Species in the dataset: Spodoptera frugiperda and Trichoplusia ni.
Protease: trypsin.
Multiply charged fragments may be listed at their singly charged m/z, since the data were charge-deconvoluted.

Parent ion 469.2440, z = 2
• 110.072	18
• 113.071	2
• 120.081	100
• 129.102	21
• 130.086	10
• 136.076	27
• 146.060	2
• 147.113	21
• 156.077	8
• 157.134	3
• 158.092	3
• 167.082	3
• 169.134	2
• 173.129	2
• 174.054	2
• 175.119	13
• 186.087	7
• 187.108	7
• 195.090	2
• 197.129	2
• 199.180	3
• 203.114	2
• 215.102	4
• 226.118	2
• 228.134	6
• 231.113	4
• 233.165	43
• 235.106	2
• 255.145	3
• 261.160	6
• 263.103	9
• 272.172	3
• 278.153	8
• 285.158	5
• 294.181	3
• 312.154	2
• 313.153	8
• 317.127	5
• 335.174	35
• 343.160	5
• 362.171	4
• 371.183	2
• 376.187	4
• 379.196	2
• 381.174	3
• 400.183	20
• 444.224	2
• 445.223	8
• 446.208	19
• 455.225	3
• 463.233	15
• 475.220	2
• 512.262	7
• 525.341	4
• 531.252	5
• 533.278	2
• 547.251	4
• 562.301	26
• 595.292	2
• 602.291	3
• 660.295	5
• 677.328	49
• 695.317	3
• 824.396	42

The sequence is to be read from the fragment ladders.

The neutral mass is 936.473 Da for the 2+ precursor at m/z 469.2440.

The y ladder begins at 19.018 (water plus a proton) and is read from the C-terminus:
y1 147.113: +128.095 = K
y2 278.153: +131.040 = M
y3 335.174: +57.021 = G
y4 463.233: +128.059 = Q
y5 562.301: +99.068 = V
y6 677.328: +115.027 = D
y7 824.396: +147.068 = F
From the last y ion to the whole peptide (MH+): 113.08 = L/I

b series (read from the N-terminus; start 1.007, a proton):
b2 261.160: +260.153 = tentatively F + L/I, order unknown
b3 376.187: +115.027 = D

IFDVQGMK, calculated mass 936.474 Da, is the peptide that was matched. The ladders do not distinguish L from I.

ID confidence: 99%
Peak labels: 147.113 (y(1)), 278.153 (y(2)), 335.174 (y(3)), 463.233 (y(4)), 562.301 (y(5)), 677.328 (y(6)), 824.396 (y(7)), 261.160 (b(2)), 376.187 (b(3)), 129.102 (y(1)-H2O), 130.086 (y(1)-NH3), 445.223 (y(4)-H2O), 446.208 (y(4)-NH3), 660.295 (y(6)-NH3), 233.165 (a(2)), 158.092 (internal QG-CO), 186.087 (internal QG), 187.108 (internal DV-CO), 215.102 (internal DV), 228.134 (internal VQ), 235.106 (internal FD-CO), 263.103 (internal FD), 285.158 (internal VQG), 317.127 (internal QGM), 343.160 (internal DVQ), 362.171 (internal FDV), 400.183 (internal DVQG), 120.081 (imm(F))